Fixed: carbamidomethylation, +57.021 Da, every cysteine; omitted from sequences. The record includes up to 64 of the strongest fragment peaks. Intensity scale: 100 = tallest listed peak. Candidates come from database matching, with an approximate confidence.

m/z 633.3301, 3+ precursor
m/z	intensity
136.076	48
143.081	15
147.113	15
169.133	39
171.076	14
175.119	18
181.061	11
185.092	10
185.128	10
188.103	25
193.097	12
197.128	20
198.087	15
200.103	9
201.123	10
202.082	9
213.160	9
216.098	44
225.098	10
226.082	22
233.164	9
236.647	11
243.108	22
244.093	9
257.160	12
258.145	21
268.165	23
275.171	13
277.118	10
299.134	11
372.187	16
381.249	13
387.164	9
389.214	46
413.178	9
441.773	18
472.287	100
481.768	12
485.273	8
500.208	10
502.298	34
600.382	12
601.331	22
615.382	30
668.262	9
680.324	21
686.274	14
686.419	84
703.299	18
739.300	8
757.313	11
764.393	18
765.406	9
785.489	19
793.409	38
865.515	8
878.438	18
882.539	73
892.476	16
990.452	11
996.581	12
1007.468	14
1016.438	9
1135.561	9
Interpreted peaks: 143.081 -> int. AA | 147.113 -> y1 | 169.133 -> int. PV-CO | 185.128 -> int. AL | 188.103 -> a2 | 197.128 -> int. PV | 198.087 -> b2-H2O | 200.103 -> int. AQ | 202.082 -> int. NS | 216.098 -> b2 | 243.108 -> int. QN | 257.160 -> y2-H2O | 258.145 -> y2-NH3 | 268.165 -> int. PVA | 275.171 -> y2 | 299.134 -> b3-H2O | 372.187 -> y3-NH3 | 381.249 -> int. PVAL | 387.164 -> int. NSNA | 389.214 -> y3 | 413.178 -> b4-H2O | 441.773 -> y8++ | 485.273 -> y4-NH3 | 500.208 -> b5-H2O | 502.298 -> y4 | 615.382 -> y5 | 686.274 -> b7-NH3 | 686.419 -> y6 | 703.299 -> b7 | 757.313 -> b8-NH3 | 785.489 -> y7 | 865.515 -> y8-NH3 | 882.539 -> y8 | 892.476 -> y17++ | 996.581 -> y9 | 1016.438 -> b10
Possible peptides:
1. NTTNSNAAQNPVALLNQK	very high, 99%
Mass error: +1.6 ppm | Explained intensity: 60% | Order taken from the database: T3-A7, A8-Q9

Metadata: Peptides were produced with trypsin as the protease. Mass spectrometer: Q Exactive. Fragmentation method: HCD.